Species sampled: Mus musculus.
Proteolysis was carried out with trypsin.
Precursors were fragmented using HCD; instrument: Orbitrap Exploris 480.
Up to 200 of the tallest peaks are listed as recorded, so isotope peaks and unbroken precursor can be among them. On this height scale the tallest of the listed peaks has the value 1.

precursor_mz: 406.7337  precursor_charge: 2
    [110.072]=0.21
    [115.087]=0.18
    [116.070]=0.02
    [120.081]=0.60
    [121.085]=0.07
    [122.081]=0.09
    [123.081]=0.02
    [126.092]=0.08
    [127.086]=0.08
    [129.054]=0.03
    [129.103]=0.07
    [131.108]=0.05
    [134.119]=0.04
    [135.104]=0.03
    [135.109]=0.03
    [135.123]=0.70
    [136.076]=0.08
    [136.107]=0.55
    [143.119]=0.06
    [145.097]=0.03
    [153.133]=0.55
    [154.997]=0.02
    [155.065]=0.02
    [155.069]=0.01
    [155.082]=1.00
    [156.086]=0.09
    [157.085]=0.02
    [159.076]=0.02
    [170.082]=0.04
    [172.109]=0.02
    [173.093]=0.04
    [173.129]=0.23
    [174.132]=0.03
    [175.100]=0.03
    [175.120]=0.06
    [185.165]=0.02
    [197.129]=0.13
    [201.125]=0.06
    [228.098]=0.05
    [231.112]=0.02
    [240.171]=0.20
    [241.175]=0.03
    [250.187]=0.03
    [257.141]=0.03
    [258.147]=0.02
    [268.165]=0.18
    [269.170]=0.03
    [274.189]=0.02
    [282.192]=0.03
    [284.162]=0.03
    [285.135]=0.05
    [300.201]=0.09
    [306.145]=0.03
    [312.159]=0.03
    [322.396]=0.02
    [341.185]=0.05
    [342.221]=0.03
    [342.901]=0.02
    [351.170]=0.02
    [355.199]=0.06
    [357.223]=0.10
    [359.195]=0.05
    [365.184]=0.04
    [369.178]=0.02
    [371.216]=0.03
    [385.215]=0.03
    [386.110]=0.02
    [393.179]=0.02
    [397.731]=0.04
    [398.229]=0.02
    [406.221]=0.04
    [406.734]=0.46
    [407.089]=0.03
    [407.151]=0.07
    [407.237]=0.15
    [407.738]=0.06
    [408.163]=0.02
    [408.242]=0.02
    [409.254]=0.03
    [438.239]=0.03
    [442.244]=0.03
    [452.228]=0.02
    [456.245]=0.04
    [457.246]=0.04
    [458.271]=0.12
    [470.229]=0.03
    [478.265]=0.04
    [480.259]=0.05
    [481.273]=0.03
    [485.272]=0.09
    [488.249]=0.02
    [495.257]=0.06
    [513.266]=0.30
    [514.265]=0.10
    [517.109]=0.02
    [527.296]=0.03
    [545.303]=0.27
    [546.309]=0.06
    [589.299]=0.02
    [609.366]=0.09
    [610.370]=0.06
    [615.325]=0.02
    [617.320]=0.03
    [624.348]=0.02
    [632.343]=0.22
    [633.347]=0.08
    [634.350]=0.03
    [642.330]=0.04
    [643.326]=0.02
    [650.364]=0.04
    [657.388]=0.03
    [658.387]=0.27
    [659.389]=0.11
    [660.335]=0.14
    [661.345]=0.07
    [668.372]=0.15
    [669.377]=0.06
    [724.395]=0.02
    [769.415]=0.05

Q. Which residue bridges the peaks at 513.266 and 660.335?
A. gap=147.069; residue=phenylalanine (F); residue mass=147.068

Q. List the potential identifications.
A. GPLGTSFK[Label:13C(6)]
Match confidence: probable, 85%
Could also be: nothing close

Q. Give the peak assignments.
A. {"153.133": "y1", "300.201": "y2", "545.303": "y5", "658.387": "y6", "155.082": "b2", "268.165": "b3", "513.266": "b6", "660.335": "b7", "135.123": "y1-H2O", "136.107": "y1-NH3", "282.192": "y2-H2O", "527.296": "y5-H2O", "495.257": "b6-H2O", "642.330": "b7-H2O", "127.086": "a2", "240.171": "a3", "485.272": "a6", "632.343": "a7", "397.731": "prec-H2O^2", "406.734": "prec^2", "159.076": "internal GT", "359.195": "internal LGTS", "393.179": "internal GTSF", "456.245": "internal PLGTS", "120.081": "immonium F", "121.085": "immonium F M+1", "156.086": "b2 M+1", "241.175": "a3 M+1", "269.170": "b3 M+1", "398.229": "prec-H2O^2 M+1", "407.237": "prec^2 M+1", "407.738": "prec^2 M+2", "408.242": "prec^2 M+3", "514.265": "b6 M+1", "546.309": "y5 M+1", "633.347": "a7 M+1", "634.350": "a7 M+2", "659.389": "y6 M+1"}